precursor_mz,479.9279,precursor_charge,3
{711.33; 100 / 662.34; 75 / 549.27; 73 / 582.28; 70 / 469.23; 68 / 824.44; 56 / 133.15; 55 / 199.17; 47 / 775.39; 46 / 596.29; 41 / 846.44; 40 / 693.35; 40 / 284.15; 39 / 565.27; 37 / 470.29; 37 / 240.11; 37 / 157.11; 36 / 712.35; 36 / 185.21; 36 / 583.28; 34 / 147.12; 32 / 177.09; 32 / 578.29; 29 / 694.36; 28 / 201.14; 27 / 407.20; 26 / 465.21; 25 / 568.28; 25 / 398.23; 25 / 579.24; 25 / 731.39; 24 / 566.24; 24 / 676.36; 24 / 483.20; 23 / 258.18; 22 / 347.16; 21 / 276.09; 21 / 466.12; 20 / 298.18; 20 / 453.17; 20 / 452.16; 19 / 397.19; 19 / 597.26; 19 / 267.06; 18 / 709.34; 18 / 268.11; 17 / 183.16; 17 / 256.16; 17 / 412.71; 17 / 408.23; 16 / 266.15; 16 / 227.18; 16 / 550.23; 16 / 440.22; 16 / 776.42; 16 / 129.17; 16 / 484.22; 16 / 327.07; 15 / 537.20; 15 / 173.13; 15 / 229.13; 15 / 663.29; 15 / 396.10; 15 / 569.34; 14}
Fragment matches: [(147.12, "y1+"), (284.15, "y2+"), (398.23, "y3+"), (469.23, "y4+"), (582.28, "y5+"), (711.33, "y6+"), (824.44, "y7+"), (412.71, "y7++"), (578.29, "b11++"), (266.15, "y2-H2O+"), (452.16, "y4-NH3+"), (397.19, "b4-NH3+"), (483.20, "b5-H2O+"), (709.34, "b7-H2O+"), (267.06, "b3-H2O+ or y2-NH3+"), (583.28, "y5+ isotope"), (712.35, "y6+ isotope")]
Best hit: QGVESLIELANHK (0.99)
Elemental formula: C62H104N18O21
Calculated monoisotopic mass: 1436.7623 Da
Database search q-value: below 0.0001
From protein: Protein serine/threonine phosphatase (Tery_1950, Q113X1)
Residues: 504-516
Measured neutral mass: 1436.762 Da
Order taken from the database: Q1-L6

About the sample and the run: The sample was taken from Trichodesmium erythraeum IMS101. Sample conditions: strain: IMS101. For digestion, trypsin was used. Acquisition instrument: Orbitrap Fusion. MS2 resolution: low (0.5 m/z tolerance).